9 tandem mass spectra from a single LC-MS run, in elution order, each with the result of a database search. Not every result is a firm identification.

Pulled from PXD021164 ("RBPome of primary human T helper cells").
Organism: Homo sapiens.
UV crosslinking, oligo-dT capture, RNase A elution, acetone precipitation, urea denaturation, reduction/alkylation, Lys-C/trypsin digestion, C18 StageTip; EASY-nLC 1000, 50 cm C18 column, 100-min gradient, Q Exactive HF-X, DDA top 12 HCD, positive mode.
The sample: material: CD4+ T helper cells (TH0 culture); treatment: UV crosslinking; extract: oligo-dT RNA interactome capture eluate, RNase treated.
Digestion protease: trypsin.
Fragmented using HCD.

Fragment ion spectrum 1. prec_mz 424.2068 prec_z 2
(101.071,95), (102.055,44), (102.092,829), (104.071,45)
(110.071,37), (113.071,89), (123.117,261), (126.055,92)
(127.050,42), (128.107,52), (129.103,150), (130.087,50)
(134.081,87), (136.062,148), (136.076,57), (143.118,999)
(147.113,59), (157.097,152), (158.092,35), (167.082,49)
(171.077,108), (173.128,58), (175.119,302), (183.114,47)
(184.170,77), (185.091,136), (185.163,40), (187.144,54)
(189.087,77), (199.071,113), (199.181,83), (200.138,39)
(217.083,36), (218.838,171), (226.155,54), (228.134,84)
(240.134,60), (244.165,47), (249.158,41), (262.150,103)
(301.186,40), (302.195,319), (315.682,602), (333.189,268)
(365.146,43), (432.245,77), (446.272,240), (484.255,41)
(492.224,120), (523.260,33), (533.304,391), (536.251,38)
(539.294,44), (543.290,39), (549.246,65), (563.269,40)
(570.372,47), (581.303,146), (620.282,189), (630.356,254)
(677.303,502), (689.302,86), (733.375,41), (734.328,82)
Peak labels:
143.118  a2
158.092  y1-NH3
175.119  y1
200.138  a3
228.134  b3
492.224  y3
549.246  y4
620.282  y5
677.303  y6
734.328  y7
Best match: LGGAGME(cam)R
Confidence: possible, 40%
Could also be: (cam)-LGGAGMER (unlikely, 30%); another sequence or form (unlikely, 30%)
Positional isomers that this scan does not fully resolve.
Measured neutral mass: 846.399 Da

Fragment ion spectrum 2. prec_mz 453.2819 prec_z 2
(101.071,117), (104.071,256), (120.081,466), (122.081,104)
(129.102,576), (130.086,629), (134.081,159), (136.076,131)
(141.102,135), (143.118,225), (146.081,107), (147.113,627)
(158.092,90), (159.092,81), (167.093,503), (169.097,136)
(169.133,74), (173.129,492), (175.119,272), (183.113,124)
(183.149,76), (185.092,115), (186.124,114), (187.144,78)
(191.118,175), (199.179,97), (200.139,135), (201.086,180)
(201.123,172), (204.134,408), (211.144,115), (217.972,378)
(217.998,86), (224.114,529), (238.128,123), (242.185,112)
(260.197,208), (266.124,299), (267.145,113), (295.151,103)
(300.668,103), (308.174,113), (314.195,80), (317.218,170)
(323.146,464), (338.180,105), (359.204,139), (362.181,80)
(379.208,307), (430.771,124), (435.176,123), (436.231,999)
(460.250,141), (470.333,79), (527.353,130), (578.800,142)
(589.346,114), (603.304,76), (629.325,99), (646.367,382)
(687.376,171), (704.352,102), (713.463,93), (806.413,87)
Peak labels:
101.071  Q immonium
129.102  y1-H2O
130.086  y1-NH3
147.113  y1
158.092  a1
242.185  y2-H2O
260.197  y2
267.145  b4^2
295.151  a2
323.146  b2
436.231  b3
470.333  y4
646.367  b5
Best match: (cam)-QHLPLIK
Confidence: unlikely, 25%
Could also be: QH(cam)LPLIK (unlikely, 25%); another sequence or form (possible, 50%)
Positional isomers that this scan does not fully resolve.
Measured neutral mass: 904.549 Da

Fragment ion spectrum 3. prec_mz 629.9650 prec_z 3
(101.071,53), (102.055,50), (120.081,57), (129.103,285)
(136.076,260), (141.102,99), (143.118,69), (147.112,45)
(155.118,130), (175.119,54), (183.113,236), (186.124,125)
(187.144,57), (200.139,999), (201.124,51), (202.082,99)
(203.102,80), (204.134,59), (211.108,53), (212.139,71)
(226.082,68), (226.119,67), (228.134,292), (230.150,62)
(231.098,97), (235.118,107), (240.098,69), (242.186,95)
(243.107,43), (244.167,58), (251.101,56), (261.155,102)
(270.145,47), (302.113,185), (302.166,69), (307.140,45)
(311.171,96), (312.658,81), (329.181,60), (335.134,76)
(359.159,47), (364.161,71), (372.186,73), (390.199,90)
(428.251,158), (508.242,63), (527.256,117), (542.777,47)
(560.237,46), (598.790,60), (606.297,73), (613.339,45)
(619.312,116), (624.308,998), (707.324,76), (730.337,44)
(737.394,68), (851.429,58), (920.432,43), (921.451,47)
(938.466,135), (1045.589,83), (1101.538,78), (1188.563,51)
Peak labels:
101.071  Q immonium
102.055  E immonium
129.103  y1-H2O
136.076  Y immonium
147.112  y1
186.124  y2-H2O
200.139  a2
202.082  int(NS)
203.102  int(TE-CO)
204.134  y2
211.108  b2-NH3
228.134  b2
231.098  int(TE)
235.118  int(PH)
243.107  int(QN)
251.101  int(SY)
311.171  b3-H2O
312.658  y5^2
329.181  b3
372.186  y3-H2O
390.199  y3
527.256  y4
606.297  y5-H2O
624.308  y5
707.324  y12-NH3^2
737.394  y6
851.429  y7
938.466  y8
1101.538  y9
1188.563  y10
Best match: NLTEQNSYSNIPHE(cam)GK
Confidence: likely, 70%
Could also be: another sequence or form (unlikely, 30%)
Measured neutral mass: 1886.873 Da

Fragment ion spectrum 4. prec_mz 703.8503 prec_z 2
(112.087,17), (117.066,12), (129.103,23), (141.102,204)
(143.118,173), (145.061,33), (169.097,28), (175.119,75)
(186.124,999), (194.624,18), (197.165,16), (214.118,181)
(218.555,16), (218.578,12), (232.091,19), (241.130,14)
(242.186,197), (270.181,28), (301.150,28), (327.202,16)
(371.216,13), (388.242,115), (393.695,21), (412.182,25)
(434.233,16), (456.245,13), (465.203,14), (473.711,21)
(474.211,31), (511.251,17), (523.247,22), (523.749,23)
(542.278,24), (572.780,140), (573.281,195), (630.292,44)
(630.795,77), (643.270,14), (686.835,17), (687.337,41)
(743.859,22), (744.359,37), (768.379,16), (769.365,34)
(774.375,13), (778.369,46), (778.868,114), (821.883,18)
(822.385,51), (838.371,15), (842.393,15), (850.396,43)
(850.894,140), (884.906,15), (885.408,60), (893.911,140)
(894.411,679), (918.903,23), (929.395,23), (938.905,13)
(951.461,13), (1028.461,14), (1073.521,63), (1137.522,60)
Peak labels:
112.087  R-NH3 immonium
143.118  a1
175.119  y1
242.186  a2
270.181  b2
327.202  b3
434.233  y4
456.245  b4
774.375  y7-CH4SO
838.371  y7
951.461  y8
1073.521  y10-CH4SO
1137.522  y10
Best match: (cam)-LVGEIM(ox)QETGTR
Confidence: possible, 40%
Could also be: another sequence or form (possible, 60%)
Measured neutral mass: 1405.686 Da

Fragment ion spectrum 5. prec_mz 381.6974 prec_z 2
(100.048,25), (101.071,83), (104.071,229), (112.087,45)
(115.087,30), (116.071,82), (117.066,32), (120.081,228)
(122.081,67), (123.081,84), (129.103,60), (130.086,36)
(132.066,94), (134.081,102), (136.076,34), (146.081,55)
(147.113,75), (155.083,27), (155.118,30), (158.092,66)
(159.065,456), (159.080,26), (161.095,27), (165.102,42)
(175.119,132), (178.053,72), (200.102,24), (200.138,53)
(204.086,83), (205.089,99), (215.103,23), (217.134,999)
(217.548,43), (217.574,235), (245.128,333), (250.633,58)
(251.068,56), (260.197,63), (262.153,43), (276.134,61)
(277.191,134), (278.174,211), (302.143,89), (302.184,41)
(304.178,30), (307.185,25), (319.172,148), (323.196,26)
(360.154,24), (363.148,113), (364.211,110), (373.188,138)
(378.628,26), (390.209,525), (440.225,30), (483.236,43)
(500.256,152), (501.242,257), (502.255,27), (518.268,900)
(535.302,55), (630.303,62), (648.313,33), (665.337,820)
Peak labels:
101.071  Q immonium
112.087  R-NH3 immonium
120.081  F immonium
158.092  y1-NH3
175.119  y1
200.102  int(QA)
217.134  a2
245.128  b2
250.633  y5-H2O^2
262.153  y2
276.134  int(FQ)
302.143  y3-NH3
319.172  y3
373.188  b3
390.209  y4
483.236  b5-H2O
500.256  y5-H2O
501.242  b5
518.268  y5
648.313  y6-NH3
665.337  y6
Best match: PFQAGSR
Confidence: confident, 99%
Mass error: -2.3 ppm | Protein match: Zinc finger CCCH-type antiviral protein 1 (ZC3HAV1, Q7Z2W4) | Protein positions: 651-657 | Organism: Homo sapiens | Measured neutral mass: 761.380 Da

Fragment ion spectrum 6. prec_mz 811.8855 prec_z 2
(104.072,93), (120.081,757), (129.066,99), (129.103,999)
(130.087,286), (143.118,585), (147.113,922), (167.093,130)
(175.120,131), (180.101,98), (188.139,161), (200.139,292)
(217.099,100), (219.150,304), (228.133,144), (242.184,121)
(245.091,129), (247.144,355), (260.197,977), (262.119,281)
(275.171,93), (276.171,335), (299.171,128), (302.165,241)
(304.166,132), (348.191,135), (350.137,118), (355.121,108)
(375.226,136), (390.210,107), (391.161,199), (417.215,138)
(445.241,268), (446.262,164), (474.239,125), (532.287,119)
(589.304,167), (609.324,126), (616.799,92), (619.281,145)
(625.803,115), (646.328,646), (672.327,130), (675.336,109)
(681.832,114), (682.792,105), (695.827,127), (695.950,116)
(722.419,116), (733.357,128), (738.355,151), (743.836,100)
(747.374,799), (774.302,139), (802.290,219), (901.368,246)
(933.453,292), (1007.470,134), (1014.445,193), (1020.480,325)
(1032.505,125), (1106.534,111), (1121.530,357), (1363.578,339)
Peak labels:
120.081  F immonium
129.103  y1-H2O
130.087  y1-NH3
147.113  y1
242.184  y2-H2O
245.091  b2-NH3
260.197  y2
262.119  b2
348.191  int(LYA)
350.137  int(YAD)
375.226  y3
391.161  b3
446.262  y4
609.324  y5
616.799  y10^2
672.327  y11-H2O^2
722.419  y6
738.355  y12^2
774.302  a6
802.290  b6
901.368  b7
1014.445  b8
1363.578  b11
Best match: FNEC(cam)GH(cam)VLYADIK
Confidence: likely, 75%
Could also be: another sequence or form (unlikely, 25%)
Measured neutral mass: 1621.756 Da

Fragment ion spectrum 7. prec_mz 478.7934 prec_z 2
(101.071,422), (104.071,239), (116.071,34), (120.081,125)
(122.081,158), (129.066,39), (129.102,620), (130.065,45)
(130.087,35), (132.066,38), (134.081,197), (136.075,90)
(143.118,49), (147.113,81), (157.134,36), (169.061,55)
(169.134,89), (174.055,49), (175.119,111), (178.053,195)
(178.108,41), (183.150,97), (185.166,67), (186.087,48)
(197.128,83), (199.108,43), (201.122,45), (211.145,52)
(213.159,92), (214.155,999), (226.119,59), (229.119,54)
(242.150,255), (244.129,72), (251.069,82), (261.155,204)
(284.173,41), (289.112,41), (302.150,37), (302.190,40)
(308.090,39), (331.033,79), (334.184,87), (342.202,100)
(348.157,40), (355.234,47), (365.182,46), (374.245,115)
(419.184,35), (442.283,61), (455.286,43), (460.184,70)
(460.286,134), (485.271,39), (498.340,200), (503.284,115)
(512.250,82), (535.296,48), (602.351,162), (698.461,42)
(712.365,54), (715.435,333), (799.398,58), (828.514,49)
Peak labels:
101.071  a1
129.066  b1
129.102  y1-H2O
130.087  y1-NH3
147.113  y1
185.166  int(LV-CO)
201.122  int(VE-CO)
213.159  int(LV)
214.155  a2
229.119  int(VE)
242.150  b2
244.129  y2-NH3
261.155  y2
342.202  int(LVE)
355.234  b3
374.245  y3
455.286  int(LLVE)
485.271  y4-H2O
503.284  y4
602.351  y5
715.435  y6
828.514  y7
Best match: (cam)-ALLVELNK
Confidence: probable, 85%
Could also be: another sequence or form (unlikely, 15%)
Mass error: +2.1 ppm | Protein match: Terminal uridylyltransferase 7 (TUT7, Q5VYS8) | Protein positions: 918-925 | Organism: Homo sapiens | Measured neutral mass: 955.572 Da

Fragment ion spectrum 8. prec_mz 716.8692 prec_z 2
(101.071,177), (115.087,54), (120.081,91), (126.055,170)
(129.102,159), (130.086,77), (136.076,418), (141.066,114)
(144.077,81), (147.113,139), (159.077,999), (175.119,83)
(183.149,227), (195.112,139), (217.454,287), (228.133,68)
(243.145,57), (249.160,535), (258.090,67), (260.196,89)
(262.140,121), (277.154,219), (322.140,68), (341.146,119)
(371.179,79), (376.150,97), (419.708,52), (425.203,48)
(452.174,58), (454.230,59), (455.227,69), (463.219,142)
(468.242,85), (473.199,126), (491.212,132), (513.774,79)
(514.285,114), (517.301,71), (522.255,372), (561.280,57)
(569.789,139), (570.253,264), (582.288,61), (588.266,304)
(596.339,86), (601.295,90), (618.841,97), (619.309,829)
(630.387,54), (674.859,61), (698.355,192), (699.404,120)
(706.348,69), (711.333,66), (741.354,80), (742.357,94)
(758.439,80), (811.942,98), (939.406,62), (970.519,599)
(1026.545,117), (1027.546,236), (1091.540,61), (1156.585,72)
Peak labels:
101.071  Q immonium
129.102  y1-H2O
130.086  y1-NH3
136.076  Y immonium
147.113  y1
249.160  a2
260.196  y2
277.154  b2
341.146  int(PDQ)
454.230  int(PDQL)
463.219  b3
517.301  y4
569.789  y9-H2O^2
582.288  int(PDQLQ)
630.387  y5
711.333  int(PDQLQE)
758.439  y6
970.519  y8
1156.585  y9
Best match: LYE(cam)PDQLQELK
Confidence: likely, 75%
Could also be: another sequence or form (unlikely, 25%)
Measured neutral mass: 1431.724 Da

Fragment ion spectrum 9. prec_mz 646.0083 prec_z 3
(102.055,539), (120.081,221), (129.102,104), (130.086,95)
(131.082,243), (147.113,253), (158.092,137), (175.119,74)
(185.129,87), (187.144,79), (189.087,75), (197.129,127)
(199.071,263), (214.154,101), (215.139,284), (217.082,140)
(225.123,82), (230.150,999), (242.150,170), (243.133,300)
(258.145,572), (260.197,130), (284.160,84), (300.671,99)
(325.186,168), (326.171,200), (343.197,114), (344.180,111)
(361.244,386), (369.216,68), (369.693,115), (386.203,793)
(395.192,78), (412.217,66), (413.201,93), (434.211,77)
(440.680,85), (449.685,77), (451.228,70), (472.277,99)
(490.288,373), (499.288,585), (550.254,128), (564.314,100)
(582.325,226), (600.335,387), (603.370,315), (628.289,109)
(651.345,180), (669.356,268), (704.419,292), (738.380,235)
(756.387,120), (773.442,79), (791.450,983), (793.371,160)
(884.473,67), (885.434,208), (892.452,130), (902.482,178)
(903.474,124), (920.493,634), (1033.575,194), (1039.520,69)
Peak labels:
102.055  E immonium
129.102  y1-H2O
130.086  y1-NH3
131.082  a1
147.113  y1
187.144  int(LT-CO)
189.087  int(TS)
197.129  int(LT-H2O)
199.071  int(SE-H2O)
214.154  int(QL-CO)
215.139  int(LT)
217.082  int(SE)
225.123  int(EL-H2O)
230.150  a2
242.150  int(QL)
243.133  int(EL)
258.145  b2
260.197  y2
325.186  int(QLT-H2O)
326.171  int(TLE-H2O)
343.197  int(QLT)
344.180  int(TLE)
361.244  y3
386.203  b3
472.277  y4-H2O
490.288  y4
499.288  b4
582.325  b5-H2O
600.335  b5
603.370  y5
669.356  b6-H2O
704.419  y6
756.387  b7-H2O
773.442  y7-H2O
791.450  y7
885.434  b8-H2O
902.482  y8-H2O
903.474  y8-NH3
920.493  y8
1033.575  y9
Best match: (cam)-TVQLTSSELESTLETLK
Confidence: likely, 65%
Could also be: another sequence or form (unlikely, 35%)
Measured neutral mass: 1935.003 Da